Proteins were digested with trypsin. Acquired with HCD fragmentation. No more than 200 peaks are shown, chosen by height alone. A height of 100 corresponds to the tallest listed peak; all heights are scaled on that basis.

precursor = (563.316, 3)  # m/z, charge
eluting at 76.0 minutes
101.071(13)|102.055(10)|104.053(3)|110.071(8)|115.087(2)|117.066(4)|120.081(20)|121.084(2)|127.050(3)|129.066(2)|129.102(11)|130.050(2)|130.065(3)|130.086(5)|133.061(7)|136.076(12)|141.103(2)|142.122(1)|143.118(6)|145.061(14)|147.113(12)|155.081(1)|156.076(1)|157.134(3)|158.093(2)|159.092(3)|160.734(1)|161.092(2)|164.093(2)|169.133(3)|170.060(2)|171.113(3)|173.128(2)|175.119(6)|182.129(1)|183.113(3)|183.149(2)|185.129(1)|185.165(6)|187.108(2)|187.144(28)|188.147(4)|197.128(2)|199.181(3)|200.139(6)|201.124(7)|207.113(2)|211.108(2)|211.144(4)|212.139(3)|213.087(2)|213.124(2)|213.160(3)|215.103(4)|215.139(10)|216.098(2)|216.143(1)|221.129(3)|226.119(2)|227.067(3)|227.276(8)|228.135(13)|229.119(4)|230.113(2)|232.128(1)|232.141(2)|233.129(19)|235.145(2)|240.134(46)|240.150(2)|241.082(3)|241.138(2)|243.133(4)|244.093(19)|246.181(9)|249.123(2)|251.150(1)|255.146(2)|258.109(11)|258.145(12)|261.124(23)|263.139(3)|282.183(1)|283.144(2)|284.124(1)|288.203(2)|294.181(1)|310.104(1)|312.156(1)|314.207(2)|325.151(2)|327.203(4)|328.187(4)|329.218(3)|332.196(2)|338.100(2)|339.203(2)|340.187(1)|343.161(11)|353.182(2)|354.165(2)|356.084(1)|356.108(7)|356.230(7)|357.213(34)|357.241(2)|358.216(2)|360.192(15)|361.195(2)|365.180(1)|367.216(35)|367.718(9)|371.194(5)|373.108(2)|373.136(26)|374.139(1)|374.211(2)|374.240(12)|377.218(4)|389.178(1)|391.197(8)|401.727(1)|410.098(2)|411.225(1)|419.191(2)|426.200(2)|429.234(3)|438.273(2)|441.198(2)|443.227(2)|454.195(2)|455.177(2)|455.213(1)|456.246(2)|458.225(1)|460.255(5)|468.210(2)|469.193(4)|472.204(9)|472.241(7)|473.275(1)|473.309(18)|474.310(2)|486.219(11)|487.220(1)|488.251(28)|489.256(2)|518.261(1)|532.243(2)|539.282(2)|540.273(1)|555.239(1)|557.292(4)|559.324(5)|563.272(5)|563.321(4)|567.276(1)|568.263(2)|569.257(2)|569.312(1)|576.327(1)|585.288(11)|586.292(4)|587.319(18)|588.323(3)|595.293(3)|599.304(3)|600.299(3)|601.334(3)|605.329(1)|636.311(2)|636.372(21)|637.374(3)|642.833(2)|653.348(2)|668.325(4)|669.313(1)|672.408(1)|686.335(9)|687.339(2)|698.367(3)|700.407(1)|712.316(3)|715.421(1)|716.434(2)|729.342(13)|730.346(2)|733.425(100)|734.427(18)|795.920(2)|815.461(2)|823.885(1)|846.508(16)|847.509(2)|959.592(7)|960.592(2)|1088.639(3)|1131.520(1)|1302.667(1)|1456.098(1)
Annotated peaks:
ion	m/z
y1 +K	147.113
y2 +V	246.181
y3 +Q	374.240
y4 +V	473.309
y5 +Y	636.372
y6 +P	733.425
y6^2+	367.216
y7 +L	846.508
y8 +L	959.592
y9 +E	1088.639
b1 +(carb)-T	145.061
b2 +I	258.145
b3 +V	357.213
b4 +D	472.241
b5 +Q	600.299
b6 +E	729.342
y1-18	129.102
y1-17	130.086
y3-18	356.230
b2-18	240.134
b3-18	339.203
b6-17	712.316
a1	117.066
a3	329.218
internal-LP-28	183.149
internal-IV-28	185.165
internal-VD-28	187.108
internal-VQ-28	200.139
internal-LP	211.144
internal-IV	213.160
internal-VD	215.103
internal-EL-28	215.139
internal-DQ-28	216.098
internal-VQ	228.135
internal-QE-28	230.113
internal-PY-28	233.129
internal-YV-28	235.145
internal-EL	243.133
internal-DQ	244.093
internal-QE	258.109
internal-PY	261.124
internal-YV	263.139
internal-VQV	327.203
internal-IVD	328.187
internal-VDQ	343.161
internal-QEL-18	353.182
internal-PYV	360.192
internal-QEL	371.194
internal-DQE	373.136
internal-YVQ	391.197
internal-IVDQ	456.246
internal-VDQE	472.204
internal-LPYV	473.275
internal-DQEL	486.219
internal-PYVQ	488.251
internal-PYVQV	587.319
Imm-Q	101.071
Imm-E	102.055
Imm-Y	136.076
internal-EL-28 M+1	216.143
b2-18 M+1	241.138
b3 M+1	358.216
internal-PYV M+1	361.195
y6^2+ M+1	367.718
internal-DQE M+1	374.139
y4 M+1	474.310
internal-DQEL M+1	487.220
internal-PYVQ M+1	489.256
internal-PYVQV M+1	588.323
y5 M+1	637.374
b6 M+1	730.346
y6 M+1	734.427
y7 M+1	847.509
y8 M+1	960.592
Ranked matches: {"(carb)-TIVDQELLPYVQVK": "very likely, 90%"}
Modified residues: carbamylation on the N-terminus
Molecular formula: C77H126N18O24
Bonds covered: 13 of 13
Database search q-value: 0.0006
Measured neutral mass: 1686.926 Da
Residues the ladder does not order: none